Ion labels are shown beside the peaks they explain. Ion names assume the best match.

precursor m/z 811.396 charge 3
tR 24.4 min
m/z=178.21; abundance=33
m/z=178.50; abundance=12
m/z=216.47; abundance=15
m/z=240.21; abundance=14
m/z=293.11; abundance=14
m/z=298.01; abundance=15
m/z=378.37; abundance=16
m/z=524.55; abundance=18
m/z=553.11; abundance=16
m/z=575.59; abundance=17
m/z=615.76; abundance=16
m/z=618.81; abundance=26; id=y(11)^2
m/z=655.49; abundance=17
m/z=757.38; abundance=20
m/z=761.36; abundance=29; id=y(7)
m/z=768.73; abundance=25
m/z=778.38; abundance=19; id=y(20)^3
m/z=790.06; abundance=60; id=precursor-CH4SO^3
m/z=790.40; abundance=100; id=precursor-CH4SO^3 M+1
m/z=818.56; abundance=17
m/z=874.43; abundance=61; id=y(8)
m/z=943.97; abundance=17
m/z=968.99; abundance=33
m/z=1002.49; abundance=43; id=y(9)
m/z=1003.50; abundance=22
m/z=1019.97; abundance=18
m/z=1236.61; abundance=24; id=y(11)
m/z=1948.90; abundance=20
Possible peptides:
1. VGM[+15.9949]KDFLNKM[+15.9949]PHQLSGGEQQR (about even)

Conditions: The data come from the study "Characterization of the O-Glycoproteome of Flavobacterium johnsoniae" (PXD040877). The sample comes from Flavobacterium johnsoniae UW101. Proteolysis: trypsin. The measurements were made on Orbitrap Fusion Lumos.